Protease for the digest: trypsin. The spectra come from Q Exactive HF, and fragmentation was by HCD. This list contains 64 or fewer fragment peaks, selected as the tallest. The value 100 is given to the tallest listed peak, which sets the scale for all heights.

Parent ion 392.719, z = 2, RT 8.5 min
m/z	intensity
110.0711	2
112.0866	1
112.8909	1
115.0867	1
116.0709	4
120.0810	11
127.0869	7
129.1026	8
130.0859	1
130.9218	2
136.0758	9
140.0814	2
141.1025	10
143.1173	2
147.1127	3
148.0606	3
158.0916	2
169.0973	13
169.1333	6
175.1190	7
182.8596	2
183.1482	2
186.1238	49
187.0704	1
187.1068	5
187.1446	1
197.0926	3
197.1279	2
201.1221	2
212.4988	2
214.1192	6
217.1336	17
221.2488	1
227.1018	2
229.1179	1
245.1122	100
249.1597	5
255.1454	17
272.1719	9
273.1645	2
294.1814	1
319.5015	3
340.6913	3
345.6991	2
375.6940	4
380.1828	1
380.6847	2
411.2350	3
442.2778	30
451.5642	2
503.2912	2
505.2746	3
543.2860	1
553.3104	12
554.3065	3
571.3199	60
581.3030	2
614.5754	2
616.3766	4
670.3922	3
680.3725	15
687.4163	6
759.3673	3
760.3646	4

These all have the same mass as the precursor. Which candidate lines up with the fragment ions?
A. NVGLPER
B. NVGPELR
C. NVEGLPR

C - NVEGLPR.

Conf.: near certain, 98%
Explained peaks: 112.09 imm(R-NH3) | 158.09 y_1-NH3 | 175.12 y_1 | 186.12 a_2 | 187.07 int EG | 197.09 b_2-NH3 | 201.12 int VE-CO | 214.12 b_2 | 229.12 int VE | 255.15 y_2-NH3 | 272.17 y_2 | 442.28 y_4 | 553.31 y_5-H2O | 571.32 y_5 | 670.39 y_6